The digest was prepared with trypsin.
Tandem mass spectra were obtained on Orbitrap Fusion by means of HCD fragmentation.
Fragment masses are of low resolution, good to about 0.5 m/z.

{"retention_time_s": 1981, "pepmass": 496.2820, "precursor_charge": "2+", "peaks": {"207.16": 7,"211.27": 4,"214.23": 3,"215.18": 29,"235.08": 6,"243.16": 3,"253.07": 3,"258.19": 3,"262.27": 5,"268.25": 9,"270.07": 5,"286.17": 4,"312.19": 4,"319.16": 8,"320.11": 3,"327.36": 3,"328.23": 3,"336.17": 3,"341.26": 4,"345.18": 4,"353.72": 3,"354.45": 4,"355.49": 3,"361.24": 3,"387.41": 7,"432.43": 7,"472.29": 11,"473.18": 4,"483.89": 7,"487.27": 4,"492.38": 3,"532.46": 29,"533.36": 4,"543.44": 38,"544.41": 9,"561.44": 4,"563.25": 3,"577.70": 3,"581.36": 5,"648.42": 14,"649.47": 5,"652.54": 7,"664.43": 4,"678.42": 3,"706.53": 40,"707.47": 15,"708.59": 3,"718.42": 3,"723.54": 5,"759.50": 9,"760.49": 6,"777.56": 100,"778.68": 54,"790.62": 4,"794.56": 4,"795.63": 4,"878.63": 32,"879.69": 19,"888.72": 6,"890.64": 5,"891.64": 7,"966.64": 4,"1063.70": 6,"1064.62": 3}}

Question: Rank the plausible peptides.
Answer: ITAYATRPV, 0.99

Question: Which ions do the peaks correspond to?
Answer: 472.29 [y_4]; 543.44 [y_5]; 706.53 [y_6]; 777.56 [y_7]; 878.63 [y_8]; 268.25 [b_3-H2O]; 258.19 [a_3]; 492.38 [a_5]; 215.18 [y_2 or b_2]; 759.50 [b_7-H2O or y_7-H2O]; 473.18 [y_4 iso1]; 544.41 [y_5 iso1]; 707.47 [y_6 iso1]; 778.68 [y_7 iso1]; 879.69 [y_8 iso1]

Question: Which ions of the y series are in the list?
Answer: y4, y5, y6, y7 and y8.

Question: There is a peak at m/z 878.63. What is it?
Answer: m/z 878.63 = y_8; the last 8 residues (TAYATRPV), charge 1+.